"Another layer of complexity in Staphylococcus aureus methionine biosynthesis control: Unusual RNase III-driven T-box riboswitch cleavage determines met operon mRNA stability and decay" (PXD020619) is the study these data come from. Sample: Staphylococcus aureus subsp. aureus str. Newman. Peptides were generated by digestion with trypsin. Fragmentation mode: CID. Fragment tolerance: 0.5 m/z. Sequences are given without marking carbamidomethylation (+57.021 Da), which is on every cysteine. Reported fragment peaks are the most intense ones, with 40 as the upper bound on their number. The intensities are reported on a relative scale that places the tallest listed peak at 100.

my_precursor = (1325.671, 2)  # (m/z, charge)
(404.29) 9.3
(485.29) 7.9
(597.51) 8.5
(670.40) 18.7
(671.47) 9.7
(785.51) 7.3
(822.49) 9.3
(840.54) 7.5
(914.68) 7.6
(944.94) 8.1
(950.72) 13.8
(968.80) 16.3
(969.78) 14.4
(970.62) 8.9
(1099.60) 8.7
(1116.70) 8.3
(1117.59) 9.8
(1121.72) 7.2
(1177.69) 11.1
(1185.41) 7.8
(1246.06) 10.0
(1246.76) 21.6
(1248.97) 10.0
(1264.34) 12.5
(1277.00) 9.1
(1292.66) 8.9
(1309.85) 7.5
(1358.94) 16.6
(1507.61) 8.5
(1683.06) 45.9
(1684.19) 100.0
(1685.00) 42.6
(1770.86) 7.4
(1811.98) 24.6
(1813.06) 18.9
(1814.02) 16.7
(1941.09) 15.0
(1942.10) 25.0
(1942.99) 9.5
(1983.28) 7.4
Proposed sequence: LPSVSLLEEPQVIESDEDWITDK[Label:13C(6)15N(2)], probable
Modifications: a heavy SILAC label on K23
Theoretical neutral mass: 2649.3153 Da
Matched intensity: 36%
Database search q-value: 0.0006
Source protein: FtsK/SpoIIIE (DNA translocase stage III) family protein (NWMN_1634, A0A0H3K908)
Observed mass: 2649.327 Da
Order not shown by the fragments: L1-L6, P10-V12, I13-E14, S15-D16, W19-K23
Fragment matches:
y14+: 1683.06
y15+: 1811.98
y15+ isotope: 1813.06
y5+: 670.40
y11+: 1358.94
b9+: 968.80
y16+: 1941.09
b9-H2O+: 950.72
y5+ isotope: 671.47
y9-NH3+: 1099.60
b6+: 597.51
y9+: 1116.70
y7+: 914.68
y6+: 785.51